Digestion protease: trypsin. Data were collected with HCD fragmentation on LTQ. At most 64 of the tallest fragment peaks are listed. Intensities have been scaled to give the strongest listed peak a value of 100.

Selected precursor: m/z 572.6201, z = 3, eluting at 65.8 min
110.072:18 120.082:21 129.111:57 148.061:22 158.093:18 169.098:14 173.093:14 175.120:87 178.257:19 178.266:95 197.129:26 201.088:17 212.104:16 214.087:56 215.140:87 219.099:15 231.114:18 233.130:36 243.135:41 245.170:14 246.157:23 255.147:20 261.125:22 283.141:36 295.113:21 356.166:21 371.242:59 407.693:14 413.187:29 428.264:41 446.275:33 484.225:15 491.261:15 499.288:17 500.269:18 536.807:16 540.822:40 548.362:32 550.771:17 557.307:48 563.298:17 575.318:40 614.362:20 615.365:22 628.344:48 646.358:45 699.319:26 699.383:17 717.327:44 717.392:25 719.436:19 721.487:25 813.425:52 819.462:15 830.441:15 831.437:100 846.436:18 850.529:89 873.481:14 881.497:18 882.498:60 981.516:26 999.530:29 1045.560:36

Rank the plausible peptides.
* EIMGATNPANAAEGTIR, 99%

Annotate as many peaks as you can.
ion	m/z
y1	175.120
y4	446.275
y5	575.318
y6	646.358
y7	717.392
y8	831.437
y10	999.530
y10 2+	500.269
b2	243.135
b7	717.327
y1-NH3	158.093
y3-H2O	371.242
y4-H2O	428.264
y5-H2O	557.307
y6-H2O	628.344
y7-H2O	699.383
y8-H2O	813.425
y10-H2O	981.516
y10-H2O 2+	491.261
b3-H2O	356.166
b4-H2O	413.187
b5-H2O	484.225
b7-H2O	699.319
a2	215.140
internal PA	169.098
internal AT	173.093
internal AE	201.088
internal NP	212.104
internal NPA	283.141

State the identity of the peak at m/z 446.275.
Identity of m/z 446.275: y4 - the last 4 residues (GTIR), charge 1+.